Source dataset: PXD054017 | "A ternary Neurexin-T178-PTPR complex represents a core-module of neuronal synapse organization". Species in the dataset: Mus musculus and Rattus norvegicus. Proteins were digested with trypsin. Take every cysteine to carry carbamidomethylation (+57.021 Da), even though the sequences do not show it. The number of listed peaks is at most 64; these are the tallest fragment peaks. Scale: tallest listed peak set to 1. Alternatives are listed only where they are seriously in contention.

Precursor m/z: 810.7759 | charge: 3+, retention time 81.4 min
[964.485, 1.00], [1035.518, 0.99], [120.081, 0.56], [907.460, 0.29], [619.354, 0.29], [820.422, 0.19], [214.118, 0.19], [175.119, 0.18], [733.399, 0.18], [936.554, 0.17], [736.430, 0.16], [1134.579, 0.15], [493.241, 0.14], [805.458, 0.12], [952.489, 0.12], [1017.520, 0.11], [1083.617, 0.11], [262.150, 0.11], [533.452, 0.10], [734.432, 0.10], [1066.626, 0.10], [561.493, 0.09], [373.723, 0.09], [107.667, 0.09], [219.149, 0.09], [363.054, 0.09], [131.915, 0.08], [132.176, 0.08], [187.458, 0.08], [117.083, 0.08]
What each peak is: 120.081 is immonium F | 175.119 is y1 | 214.118 is internal VN | 262.150 is y2 | 493.241 is b6-NH3 | 619.354 is y5 | 733.399 is y6 | 736.430 is b8 | 805.458 is b9-H2O | 820.422 is y7 | 907.460 is y8 | 936.554 is b10 | 964.485 is y9 | 1017.520 is y10-H2O | 1035.518 is y10 | 1083.617 is b11 | 1134.579 is y11
Likeliest peptide: GPNGLAILSLFVNVAGSSNPFLSR (0.99)
Modified residues: none; Explained intensity: 80%; Bond coverage: 12 of 23; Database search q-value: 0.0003